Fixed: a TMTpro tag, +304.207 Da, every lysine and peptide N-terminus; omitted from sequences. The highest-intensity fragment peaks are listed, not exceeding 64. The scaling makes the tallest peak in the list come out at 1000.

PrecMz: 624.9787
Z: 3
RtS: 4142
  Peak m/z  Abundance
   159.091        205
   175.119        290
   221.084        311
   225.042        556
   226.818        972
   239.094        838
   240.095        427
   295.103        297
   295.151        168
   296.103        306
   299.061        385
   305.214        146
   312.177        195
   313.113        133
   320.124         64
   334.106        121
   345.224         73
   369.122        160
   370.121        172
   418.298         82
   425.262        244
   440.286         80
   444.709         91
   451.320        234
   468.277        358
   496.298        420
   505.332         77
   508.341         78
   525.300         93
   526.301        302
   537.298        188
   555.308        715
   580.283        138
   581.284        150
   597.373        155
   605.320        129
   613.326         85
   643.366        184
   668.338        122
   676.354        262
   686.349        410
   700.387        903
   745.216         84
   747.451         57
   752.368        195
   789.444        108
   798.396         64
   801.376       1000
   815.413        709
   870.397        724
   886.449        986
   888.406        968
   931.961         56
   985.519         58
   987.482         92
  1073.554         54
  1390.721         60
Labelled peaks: 801.376 [b4]; 886.449 [y8]; 888.406 [b5]; 700.387 [y6]; 870.397 [b5-18]; 555.308 [b2]; 815.413 [y7]; 496.298 [y4]; 686.349 [b3]; 468.277 [b1]; 175.119 [y1]; 425.262 [y3]; 312.177 [y2]; 537.298 [b2-18]; 643.366 [y5]; 295.151 [y2-17]; 305.214 [intact tag]; 668.338 [b3-18]; 334.106 [internal SMD]; 987.482 [b6]; 440.286 [a1]; 320.124 [internal DGF]; 985.519 [y9]
Candidate: YSMDSVADGFALHR, probability 99%
PTMs: only the fixed ones
Share of listed intensity explained: 55%
Taxon: Bdellovibrio bacteriovorus
Measured neutral mass: 1871.914 Da
Residues the ladder does not order: none

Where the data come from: Source species: Bdellovibrio bacteriovorus HD100. Sample details: strain: HD100 and K-12 MG1655; material: cell pellet; genotype: wild type; medium: Ca/HEPES buffer. The peptides come from proteins digested with trypsin. Spectra were acquired on Orbitrap Fusion Lumos.